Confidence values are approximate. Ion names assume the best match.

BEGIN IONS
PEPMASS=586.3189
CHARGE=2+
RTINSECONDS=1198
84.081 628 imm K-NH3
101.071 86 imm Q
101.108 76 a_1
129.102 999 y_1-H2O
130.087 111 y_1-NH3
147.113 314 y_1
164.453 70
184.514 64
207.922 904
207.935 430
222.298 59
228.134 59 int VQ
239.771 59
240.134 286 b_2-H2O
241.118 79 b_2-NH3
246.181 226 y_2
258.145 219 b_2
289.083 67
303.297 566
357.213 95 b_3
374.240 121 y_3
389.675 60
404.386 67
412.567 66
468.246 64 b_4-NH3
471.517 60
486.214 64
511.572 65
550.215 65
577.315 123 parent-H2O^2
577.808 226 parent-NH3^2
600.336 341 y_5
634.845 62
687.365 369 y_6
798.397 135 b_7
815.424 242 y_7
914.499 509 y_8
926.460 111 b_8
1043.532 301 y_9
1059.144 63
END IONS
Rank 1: KEVQSPEQVK, confident
Mods: none
Molecular formula: C50H86N14O18
Intensity explained: 67%
Backbone bonds with an ion: 8 of 9
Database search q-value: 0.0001
Neutral mass: 1170.623 Da

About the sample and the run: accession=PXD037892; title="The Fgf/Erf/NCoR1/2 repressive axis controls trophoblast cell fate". Sample from Mus musculus. Sample details: strain: TSGFP trophoblast stem cell line; material: trophoblast stem cells; genotype: Tbl1x-3xFlag overexpression; treatment: PD0325901; dose: 3 µM; extract: anti-FLAG co-immunoprecipitation of nuclear extract, on-bead digest; method: Q Exactive HF. Digestion was done with trypsin. Fragmentation by HCD.